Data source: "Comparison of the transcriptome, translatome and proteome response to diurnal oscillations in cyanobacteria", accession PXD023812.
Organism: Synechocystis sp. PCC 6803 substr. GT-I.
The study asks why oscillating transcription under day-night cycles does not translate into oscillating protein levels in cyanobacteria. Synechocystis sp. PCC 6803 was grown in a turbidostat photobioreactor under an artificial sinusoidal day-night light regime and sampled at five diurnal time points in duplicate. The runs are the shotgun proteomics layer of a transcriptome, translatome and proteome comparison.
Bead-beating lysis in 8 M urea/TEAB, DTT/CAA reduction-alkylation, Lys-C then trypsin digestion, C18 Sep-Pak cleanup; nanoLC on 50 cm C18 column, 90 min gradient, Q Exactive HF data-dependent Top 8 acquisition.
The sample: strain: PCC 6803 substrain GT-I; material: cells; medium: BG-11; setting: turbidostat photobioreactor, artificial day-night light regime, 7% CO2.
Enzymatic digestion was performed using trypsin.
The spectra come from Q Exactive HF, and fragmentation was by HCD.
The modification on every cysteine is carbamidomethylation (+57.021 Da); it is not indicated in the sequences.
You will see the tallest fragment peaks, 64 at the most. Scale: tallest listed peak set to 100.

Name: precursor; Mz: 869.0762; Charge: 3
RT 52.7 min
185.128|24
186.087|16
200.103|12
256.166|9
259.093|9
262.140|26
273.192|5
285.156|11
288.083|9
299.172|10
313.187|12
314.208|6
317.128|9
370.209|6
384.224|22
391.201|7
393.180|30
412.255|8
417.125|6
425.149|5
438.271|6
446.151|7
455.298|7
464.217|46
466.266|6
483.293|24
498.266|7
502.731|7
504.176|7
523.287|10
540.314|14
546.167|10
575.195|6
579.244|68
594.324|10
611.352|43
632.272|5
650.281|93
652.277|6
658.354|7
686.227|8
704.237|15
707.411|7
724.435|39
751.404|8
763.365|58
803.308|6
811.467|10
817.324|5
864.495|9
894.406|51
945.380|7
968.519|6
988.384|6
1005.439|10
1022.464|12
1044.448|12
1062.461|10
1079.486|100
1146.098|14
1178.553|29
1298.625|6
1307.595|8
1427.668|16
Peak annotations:
b2 185.128
internal GQ 186.087
internal AQ 200.103
b3 256.166
internal EE 259.093
y2 262.140
internal QVG 285.156
internal GN[Deamidated]D 288.083
internal AQV 299.172
internal IAQ 313.187
y6-17^2 317.128
b4 384.224
y3 393.180
internal IAQV 412.255
internal GN[Deamidated]DE 417.125
a5 455.298
y4 464.217
b5-17 466.266
b5 483.293
y9-18^2 502.731
b6-17 523.287
b6 540.314
y5 579.244
b7-17 594.324
b7 611.352
y6-18 632.272
y6 650.281
b8-17 707.411
b8 724.435
y7 763.365
b9 811.467
b10-18 864.495
y8 894.406
y9-17 1005.439
y9 1022.464
y10-17 1062.461
y10 1079.486
y11 1178.553
b14 1298.625
y12 1307.595
b15 1427.668
Best candidate: AIAQVGAISAGN[Deamidated]DEEVGQMIAN[Deamidated]AMDK (prob. 0.95)
PTMs: deamidation on N12 and deamidation on N22
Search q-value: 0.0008
Protein: Chaperonin GroEL 1 (groEL1, Q05972)
Residues: 142-167
Taxon: Synechocystis sp.
Precursor neutral mass: 2604.207 Da